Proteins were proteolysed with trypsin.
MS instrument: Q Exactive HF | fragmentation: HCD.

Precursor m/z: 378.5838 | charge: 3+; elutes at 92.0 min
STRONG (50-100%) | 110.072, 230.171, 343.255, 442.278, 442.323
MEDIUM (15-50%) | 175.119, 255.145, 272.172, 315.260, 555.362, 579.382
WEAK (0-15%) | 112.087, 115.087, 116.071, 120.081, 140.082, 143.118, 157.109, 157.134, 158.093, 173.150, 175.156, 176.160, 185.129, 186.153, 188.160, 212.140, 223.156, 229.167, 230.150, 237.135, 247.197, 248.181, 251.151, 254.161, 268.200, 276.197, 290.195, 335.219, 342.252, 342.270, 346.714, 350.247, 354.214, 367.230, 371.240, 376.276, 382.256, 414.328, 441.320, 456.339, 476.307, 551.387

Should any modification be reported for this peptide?
Yes, the following: a TMT 6/10/11-plex tag on the N-terminus.

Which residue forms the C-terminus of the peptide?
Residue: arginine (R).

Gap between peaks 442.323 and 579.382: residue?
The gap is 137.059, which matches histidine (H), residue mass 137.059.

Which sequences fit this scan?
[+229.1629]-LVHIAVPR [99%]

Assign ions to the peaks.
[(110.072, "H immonium"), (112.087, "R-NH3 immonium"), (157.109, "y1-H2O"), (157.134, "internal IA-CO"), (158.093, "y1-NH3"), (175.119, "y1"), (185.129, "internal IA"), (223.156, "internal HI-CO"), (230.171, "intact tag"), (237.135, "internal VH"), (251.151, "internal HI"), (254.161, "y2-H2O"), (255.145, "y2-NH3"), (272.172, "y2"), (290.195, "b3++"), (315.260, "a1"), (343.255, "b1"), (346.714, "y6++"), (354.214, "y3-NH3"), (371.240, "y3"), (382.256, "b5++"), (414.328, "a2"), (442.278, "y4"), (442.323, "b2"), (551.387, "a3"), (555.362, "y5"), (579.382, "b3")]

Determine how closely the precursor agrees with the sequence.
The error is +1.1 ppm relative to the theoretical m/z of 378.5834.